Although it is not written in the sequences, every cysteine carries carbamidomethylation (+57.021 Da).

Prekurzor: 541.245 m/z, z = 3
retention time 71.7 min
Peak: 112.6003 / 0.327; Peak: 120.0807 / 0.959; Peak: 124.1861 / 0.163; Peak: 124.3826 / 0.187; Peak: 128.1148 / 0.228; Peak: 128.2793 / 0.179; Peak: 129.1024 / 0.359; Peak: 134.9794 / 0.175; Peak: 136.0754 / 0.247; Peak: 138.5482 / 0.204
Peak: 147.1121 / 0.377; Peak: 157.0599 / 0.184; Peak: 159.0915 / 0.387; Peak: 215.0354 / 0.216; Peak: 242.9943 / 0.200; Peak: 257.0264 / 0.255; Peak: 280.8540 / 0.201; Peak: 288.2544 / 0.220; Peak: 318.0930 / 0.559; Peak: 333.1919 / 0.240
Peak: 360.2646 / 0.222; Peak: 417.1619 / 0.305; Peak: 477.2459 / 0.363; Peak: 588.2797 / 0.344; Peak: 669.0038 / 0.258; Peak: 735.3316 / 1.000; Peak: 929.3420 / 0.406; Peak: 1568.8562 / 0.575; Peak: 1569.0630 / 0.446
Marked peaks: y1 147.1121, y2 333.1919, y4 477.2459, y6 735.3316, b3 318.0930, b4 417.1619, y1-18 129.1024, y5-18 588.2797, W immonium 159.0915
Interpretation: SDDVEDILEESGWK
Probability: 0.90
Bond coverage: 6 of 13
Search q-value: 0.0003
From protein: Transmembrane 9 superfamily member (A0A5K4F0B1)
Protein's organism: Schistosoma mansoni
Observed mass: 1620.713 Da
Order not shown by the fragments: S1-D3, E5-L8, S11-G12

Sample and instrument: The specimen is from Schistosoma mansoni. Sample details: material: esophageal fragment of adult worm; time: adult, 45 days after mouse infection. Digestion: trypsin. Source instrument: Q Exactive HF.